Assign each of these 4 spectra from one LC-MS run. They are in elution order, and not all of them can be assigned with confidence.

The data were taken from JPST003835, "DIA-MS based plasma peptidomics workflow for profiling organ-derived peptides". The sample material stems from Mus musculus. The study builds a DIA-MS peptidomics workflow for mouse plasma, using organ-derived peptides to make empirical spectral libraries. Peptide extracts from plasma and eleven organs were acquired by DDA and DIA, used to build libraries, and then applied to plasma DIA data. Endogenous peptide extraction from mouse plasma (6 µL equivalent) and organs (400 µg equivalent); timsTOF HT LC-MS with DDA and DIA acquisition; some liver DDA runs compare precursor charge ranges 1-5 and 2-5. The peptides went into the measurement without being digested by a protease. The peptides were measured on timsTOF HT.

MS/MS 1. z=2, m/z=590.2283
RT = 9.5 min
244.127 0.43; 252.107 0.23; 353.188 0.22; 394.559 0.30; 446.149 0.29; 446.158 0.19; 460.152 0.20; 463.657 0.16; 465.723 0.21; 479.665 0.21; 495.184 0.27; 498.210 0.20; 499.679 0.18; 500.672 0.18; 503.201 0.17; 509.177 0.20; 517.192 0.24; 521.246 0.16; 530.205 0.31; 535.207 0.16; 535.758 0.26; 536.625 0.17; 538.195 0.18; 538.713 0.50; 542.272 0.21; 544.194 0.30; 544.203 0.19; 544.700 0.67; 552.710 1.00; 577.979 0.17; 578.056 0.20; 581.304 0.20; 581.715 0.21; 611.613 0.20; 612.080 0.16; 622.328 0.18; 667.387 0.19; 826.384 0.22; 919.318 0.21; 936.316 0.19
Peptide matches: no peptide assigned
Precursor neutral mass: 1178.442 Da

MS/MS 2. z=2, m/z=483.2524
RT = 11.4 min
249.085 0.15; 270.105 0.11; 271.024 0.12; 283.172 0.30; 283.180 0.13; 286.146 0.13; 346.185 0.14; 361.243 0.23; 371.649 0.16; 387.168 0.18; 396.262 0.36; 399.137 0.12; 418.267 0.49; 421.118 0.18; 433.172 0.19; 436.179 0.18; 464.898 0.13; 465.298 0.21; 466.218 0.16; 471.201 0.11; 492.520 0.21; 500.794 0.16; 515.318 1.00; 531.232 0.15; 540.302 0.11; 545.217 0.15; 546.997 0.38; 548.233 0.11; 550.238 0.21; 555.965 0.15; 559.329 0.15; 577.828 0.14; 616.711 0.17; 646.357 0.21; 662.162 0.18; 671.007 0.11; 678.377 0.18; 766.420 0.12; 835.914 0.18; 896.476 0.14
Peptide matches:
- EASYPGKIT | probable, 95%
Share of listed intensity explained: 34%; Precursor neutral mass: 964.490 Da
Fragment annotation:
- y5, 515.318
- y4, 418.267
- PGKI internal, 396.262
- y3, 361.243
- b4-H2O, 433.172
- y6, 678.377
- b5, 548.233
- b3-H2O, 270.105

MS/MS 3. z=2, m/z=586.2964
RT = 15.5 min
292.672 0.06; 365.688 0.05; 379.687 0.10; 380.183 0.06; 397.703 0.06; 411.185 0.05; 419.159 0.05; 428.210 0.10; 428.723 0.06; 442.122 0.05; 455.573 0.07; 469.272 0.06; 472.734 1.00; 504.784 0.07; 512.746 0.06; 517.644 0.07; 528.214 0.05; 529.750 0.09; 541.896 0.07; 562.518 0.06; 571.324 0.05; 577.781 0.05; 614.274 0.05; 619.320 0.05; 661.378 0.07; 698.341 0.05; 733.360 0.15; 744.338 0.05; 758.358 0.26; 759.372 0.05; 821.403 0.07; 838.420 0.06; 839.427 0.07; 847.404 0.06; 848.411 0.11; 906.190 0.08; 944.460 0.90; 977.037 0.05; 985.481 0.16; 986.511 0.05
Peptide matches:
- LNPNNREFPA | confident, 99%
Share of listed intensity explained: 63%; Precursor neutral mass: 1170.578 Da
Fragment annotation:
- y8²⁺, 472.734
- y8, 944.460
- PNNREF internal, 758.358
- b8, 985.481
- y6, 733.360
- y9²⁺, 529.750
- b7 13C, 839.427
- b7-NH3, 821.403
- b7, 838.420
- y7, 847.404
- y5, 619.320
- precursor-NH3²⁺, 577.781

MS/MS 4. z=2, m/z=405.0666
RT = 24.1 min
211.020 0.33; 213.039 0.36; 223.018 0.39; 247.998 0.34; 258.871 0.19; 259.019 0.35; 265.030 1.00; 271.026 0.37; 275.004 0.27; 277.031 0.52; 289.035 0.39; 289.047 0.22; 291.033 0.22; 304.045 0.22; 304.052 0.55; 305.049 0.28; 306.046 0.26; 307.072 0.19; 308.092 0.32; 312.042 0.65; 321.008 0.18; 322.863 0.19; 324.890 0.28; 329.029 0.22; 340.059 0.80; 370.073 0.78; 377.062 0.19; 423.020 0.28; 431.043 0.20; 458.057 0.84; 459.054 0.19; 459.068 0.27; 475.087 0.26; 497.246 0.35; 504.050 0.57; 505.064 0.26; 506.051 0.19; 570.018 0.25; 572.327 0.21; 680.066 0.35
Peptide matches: no confident match
Precursor neutral mass: 808.119 Da